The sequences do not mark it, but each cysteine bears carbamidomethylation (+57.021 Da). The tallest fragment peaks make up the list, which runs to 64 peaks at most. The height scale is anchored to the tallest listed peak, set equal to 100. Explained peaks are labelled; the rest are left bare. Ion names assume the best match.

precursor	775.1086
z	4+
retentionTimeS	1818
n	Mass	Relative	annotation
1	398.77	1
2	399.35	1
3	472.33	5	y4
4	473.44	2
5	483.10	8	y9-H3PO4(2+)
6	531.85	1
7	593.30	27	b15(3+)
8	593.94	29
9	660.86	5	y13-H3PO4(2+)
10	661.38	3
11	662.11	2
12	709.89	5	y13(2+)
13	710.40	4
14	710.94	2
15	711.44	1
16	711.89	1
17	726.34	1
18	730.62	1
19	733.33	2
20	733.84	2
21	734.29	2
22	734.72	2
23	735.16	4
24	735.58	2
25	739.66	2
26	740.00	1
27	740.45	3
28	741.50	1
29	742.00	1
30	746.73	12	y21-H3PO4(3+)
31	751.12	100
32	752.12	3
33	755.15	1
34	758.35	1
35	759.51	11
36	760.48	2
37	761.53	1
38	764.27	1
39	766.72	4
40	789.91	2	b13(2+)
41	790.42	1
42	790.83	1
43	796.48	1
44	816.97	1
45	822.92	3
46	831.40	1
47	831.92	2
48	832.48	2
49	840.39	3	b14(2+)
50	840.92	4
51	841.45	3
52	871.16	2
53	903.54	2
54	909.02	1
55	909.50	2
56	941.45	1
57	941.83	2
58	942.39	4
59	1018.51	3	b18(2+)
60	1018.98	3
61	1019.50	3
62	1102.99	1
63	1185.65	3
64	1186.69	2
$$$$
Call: M[Oxidation]KDNEEREQSSDLTPSGDVS[Phospho]PVKPLSR
How sure: 85%
Modifications: oxidation on M1 and phosphorylation on S20; Calculated mass: 3096.4071 Da; Precursor error: -0.6 ppm; Share of listed intensity explained: 22%; Bonds covered: 5 of 26; Taxon: Homo sapiens

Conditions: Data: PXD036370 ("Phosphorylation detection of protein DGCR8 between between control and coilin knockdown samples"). The sample derives from Homo sapiens. Conditions of this sample: material: DGCR8 protein gel band; genotype: control; extract: in-gel tryptic digest. The protein sample was treated with trypsin for digestion. Data were collected with CID fragmentation on Orbitrap Fusion. Fragment masses are of low resolution, good to about 0.5 m/z.